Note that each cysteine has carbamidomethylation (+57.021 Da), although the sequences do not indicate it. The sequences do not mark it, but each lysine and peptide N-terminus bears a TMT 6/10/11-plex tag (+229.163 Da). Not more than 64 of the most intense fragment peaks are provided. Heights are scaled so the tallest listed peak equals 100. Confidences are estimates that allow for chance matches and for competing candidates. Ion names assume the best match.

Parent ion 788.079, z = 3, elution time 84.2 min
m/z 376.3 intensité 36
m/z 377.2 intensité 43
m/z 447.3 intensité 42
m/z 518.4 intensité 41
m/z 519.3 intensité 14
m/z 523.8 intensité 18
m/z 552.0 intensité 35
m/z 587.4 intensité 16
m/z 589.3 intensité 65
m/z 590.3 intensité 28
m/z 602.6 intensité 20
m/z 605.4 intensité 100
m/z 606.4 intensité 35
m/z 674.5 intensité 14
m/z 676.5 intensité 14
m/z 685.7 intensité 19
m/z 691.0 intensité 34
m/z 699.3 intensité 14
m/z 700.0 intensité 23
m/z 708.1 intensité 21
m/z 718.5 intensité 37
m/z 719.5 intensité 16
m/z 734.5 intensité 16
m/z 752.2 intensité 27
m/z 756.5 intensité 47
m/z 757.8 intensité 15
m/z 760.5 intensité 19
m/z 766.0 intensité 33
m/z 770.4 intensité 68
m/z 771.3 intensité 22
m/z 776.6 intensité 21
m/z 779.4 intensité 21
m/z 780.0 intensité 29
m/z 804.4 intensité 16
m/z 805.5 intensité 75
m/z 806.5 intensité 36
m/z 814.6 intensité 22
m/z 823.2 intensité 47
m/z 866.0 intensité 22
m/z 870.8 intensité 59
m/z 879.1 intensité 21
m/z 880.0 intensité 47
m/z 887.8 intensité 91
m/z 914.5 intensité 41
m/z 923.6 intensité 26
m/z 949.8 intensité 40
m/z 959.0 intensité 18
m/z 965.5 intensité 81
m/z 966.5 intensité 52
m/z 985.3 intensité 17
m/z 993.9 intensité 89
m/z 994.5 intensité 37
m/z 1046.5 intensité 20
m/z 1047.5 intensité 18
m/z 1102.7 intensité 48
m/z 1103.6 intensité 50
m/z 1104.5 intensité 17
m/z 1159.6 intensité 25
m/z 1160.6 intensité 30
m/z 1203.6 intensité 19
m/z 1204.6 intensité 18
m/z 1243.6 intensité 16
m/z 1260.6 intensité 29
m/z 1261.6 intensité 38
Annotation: 376.3: y1; 377.2: b1; 447.3: y2; 518.4: y3; 519.3: y3 M+1; 552.0: y8++; 587.4: y4-H2O; 589.3: b3; 590.3: b3 M+1; 602.6: y9++; 605.4: y4; 606.4: y4 M+1; 676.5: b4; 699.3: b10++; 718.5: y5; 719.5: y5 M+1; 779.4: b11++; 804.4: b5; 805.5: y6; 806.5: y6 M+1; 823.2: b12++; 887.8: y14++; 965.5: y7; 966.5: y7 M+1; 993.9: b16++ or y16++; 1046.5: b7; 1102.7: y8; 1159.6: b8; 1203.6: y9; 1204.6: y9 M+1; 1260.6: b9
Best candidate: FPDSQNQLTHCSLSAAK (prob. 0.99)
Modified residues: only the fixed ones
Molecular formula: C96[13C]8H166N26[15N]2O32S
Monoisotopic mass: 2361.2153 Da
Share of listed intensity explained: 56%
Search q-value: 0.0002
Protein's organism: Homo sapiens
Neutral mass: 2361.215 Da
Order taken from the database: P2-D3, N6-Q7

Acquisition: Sampled organism(s): Homo sapiens. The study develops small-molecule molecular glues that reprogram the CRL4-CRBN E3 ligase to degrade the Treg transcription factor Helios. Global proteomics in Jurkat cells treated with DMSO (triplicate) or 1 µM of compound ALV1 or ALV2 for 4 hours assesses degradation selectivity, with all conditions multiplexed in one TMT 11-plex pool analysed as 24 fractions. The sample: run type: fraction series; strain: Jurkat; material: cells; health: T-cell acute lymphoblastic leukemia cell line; time: 4 hours; tmt channels: vehicle (DMSO) x3, ALV1 1 µM, ALV2 1 µM; fraction: 7. Digestion was done with trypsin. Measured on Orbitrap Fusion Lumos (CID). Fragment tolerance: 0.5 m/z.